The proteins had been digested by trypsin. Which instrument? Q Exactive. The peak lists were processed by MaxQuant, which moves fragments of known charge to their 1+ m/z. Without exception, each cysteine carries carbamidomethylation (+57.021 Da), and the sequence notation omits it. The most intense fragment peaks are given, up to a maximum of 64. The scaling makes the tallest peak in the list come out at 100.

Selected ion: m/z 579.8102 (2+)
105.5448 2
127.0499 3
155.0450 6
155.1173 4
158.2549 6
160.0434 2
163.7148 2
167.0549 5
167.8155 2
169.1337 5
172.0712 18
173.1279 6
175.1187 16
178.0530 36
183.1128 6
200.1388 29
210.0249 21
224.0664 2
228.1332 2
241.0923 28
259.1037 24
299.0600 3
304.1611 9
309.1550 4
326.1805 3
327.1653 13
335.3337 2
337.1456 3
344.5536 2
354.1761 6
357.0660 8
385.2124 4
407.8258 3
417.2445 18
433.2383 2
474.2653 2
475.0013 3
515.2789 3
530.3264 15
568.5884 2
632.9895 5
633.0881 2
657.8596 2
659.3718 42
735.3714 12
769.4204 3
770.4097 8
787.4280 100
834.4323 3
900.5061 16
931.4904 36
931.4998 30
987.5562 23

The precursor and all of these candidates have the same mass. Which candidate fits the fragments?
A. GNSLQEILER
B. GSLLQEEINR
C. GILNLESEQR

A
How many b and y ions does each candidate match? 9 for A, 1 for B and 1 for C.

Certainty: 99%
Marked peaks: 175.1187 (y1), 304.1611 (y2), 417.2445 (y3), 530.3264 (y4), 659.3718 (y5), 787.4280 (y6), 900.5061 (y7), 172.0712 (b2), 259.1037 (b3), 769.4204 (y6-H2O), 770.4097 (y6-NH3), 385.2124 (y6-H2O^2), 155.0450 (b2-NH3), 241.0923 (b3-H2O), 354.1761 (b4-H2O)